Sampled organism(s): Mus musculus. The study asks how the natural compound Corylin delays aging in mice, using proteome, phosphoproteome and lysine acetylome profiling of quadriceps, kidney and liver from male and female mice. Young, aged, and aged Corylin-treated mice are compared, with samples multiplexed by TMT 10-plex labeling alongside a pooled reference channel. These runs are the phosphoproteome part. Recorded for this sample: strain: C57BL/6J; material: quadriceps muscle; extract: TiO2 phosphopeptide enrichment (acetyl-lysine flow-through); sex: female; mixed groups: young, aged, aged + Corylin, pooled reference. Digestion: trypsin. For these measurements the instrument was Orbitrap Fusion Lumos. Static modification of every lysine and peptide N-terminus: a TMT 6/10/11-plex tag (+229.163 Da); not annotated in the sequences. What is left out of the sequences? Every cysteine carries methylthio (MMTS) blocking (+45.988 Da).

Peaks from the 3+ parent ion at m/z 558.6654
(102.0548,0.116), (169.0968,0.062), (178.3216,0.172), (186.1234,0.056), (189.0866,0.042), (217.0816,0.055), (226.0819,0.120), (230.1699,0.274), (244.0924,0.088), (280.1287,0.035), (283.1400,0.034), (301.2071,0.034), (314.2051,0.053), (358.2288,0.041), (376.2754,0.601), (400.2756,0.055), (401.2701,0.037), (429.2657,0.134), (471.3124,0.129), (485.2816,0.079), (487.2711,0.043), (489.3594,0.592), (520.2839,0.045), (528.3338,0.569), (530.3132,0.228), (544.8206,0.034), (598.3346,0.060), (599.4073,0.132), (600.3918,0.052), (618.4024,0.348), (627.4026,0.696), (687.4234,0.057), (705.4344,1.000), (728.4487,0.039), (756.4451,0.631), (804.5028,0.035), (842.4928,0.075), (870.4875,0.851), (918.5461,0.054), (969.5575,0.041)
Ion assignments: y1 376.2754, y2 489.3594, y3 618.4024, y4 705.4344, y5 804.5028, y6 918.5461, b2 400.2756, b3 471.3124, b4 528.3338, b5 627.4026, b6 756.4451, b7 870.4875, b8 969.5575, y3-H2O 600.3918, y4-H2O 687.4234, a5 599.4073, a6 728.4487, a7 842.4928, internal SE-CO 189.0866, internal SE 217.0816, internal EN-H2O 226.0819, internal EN 244.0924, imm E 102.0548, tag ion 230.1699
Matches: {"GLAGVENVSELK": "99%"}
Elemental formula: C68[13C]8H130N16[15N]2O23 | Precursor error: -1.3 ppm | Intensity explained: 85% | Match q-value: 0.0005 | Source protein: Glycogen phosphorylase, muscle form (Pygm, Q9WUB3) | Taxon: Mus musculus | Measured neutral mass: 1672.974 Da | Order not fixed by the main ion series: G1-L2